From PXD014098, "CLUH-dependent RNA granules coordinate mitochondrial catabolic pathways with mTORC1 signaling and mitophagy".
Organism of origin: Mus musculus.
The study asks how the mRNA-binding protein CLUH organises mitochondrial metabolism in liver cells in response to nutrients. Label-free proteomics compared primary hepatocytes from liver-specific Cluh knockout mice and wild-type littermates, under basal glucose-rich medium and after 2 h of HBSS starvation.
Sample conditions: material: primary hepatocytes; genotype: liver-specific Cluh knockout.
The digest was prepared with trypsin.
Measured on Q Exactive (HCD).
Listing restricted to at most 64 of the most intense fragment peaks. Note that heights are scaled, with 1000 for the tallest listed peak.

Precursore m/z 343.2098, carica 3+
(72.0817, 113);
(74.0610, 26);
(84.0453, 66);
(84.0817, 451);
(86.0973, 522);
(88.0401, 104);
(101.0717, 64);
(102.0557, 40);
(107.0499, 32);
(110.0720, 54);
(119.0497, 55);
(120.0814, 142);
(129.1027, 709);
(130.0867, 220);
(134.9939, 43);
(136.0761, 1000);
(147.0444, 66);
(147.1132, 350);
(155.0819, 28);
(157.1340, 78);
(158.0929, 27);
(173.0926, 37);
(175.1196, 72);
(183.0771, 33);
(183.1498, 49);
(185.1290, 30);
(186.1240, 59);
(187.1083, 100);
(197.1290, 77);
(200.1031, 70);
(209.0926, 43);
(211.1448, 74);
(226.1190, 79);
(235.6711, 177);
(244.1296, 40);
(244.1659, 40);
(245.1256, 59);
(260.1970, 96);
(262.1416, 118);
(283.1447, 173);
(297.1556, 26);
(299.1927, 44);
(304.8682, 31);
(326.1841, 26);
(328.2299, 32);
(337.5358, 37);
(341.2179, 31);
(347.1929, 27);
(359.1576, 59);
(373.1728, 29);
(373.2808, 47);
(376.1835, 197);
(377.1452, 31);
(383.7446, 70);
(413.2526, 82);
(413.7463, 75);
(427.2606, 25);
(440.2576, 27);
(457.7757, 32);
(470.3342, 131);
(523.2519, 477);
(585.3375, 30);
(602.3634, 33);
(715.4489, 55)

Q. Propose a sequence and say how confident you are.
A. DKEGKPLLK
P(correct): 99%
Not ruled out: none

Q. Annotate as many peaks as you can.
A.
y1²⁺ 74.0610
Imm-E-H2O 84.0453
Imm-K-NH3 84.0817
Imm-L/I 86.0973
a1 88.0401
Imm-E 102.0557
y1-H2O 129.1027
y1-NH3 130.0867
y1 147.1132
b2-H2O 226.1190
y4²⁺ 235.6711
b2 244.1296
y2 260.1970
y8³⁺ 304.8682
y6²⁺ 328.2299
precursor-NH3³⁺ 337.5358
b3 373.1728
y3 373.2808
y7-H2O²⁺ 383.7446
y4 470.3342